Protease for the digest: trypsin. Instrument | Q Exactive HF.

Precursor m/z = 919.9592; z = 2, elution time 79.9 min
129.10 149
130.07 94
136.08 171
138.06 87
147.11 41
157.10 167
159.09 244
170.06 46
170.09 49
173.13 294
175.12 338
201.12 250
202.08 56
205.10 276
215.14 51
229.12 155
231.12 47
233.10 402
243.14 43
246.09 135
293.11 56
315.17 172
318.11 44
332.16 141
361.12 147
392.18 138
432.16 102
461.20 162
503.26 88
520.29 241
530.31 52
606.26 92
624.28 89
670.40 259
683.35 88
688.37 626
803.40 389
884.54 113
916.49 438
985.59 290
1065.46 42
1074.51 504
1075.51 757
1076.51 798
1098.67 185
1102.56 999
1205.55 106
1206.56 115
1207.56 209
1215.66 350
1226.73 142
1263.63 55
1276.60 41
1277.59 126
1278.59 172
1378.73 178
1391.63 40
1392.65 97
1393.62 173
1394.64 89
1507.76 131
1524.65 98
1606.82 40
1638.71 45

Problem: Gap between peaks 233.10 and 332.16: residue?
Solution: The gap equals 99.06 and corresponds to valine (V), which has a residue mass of 99.07.

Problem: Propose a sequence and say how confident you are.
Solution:
1. TMVEYIWIDGTGQGIR, 0.99

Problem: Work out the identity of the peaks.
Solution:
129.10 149 ?
130.07 94 ?
136.08 171 Y immonium
138.06 87 ?
147.11 41 ?
157.10 167 ?
159.09 244 W immonium
170.06 46 ?
170.09 49 ?
173.13 294 ?
175.12 338 y1
201.12 250 ?
202.08 56 ?
205.10 276 a2
215.14 51 ?
229.12 155 ?
231.12 47 MV internal
233.10 402 b2
243.14 43 ?
246.09 135 ?
293.11 56 EY internal
315.17 172 ?
318.11 44 ?
332.16 141 b3
361.12 147 ?
392.18 138 ?
432.16 102 ?
461.20 162 b4
503.26 88 ?
520.29 241 ?
530.31 52 y5
606.26 92 b5-H2O
624.28 89 ?
670.40 259 ?
683.35 88 ?
688.37 626 y7
803.40 389 y8
884.54 113 ?
916.49 438 y9
985.59 290 ?
1065.46 42 ?
1074.51 504 ?
1075.51 757 ?
1076.51 798 ?
1098.67 185 ?
1102.56 999 y10
1205.55 106 ?
1206.56 115 ?
1207.56 209 ?
1215.66 350 y11
1226.73 142 ?
1263.63 55 ?
1276.60 41 ?
1277.59 126 ?
1278.59 172 ?
1378.73 178 ?
1391.63 40 ?
1392.65 97 ?
1393.62 173 ?
1394.64 89 ?
1507.76 131 y13
1524.65 98 ?
1606.82 40 y14
1638.71 45 ?

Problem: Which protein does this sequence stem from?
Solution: Glutamine synthetase (DPMN_150788, A0A9D4J6N6), residues 28 to 43.

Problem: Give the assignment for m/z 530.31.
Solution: That peak, m/z 530.31, is y5: the last 5 residues (GQGIR), charge 1+.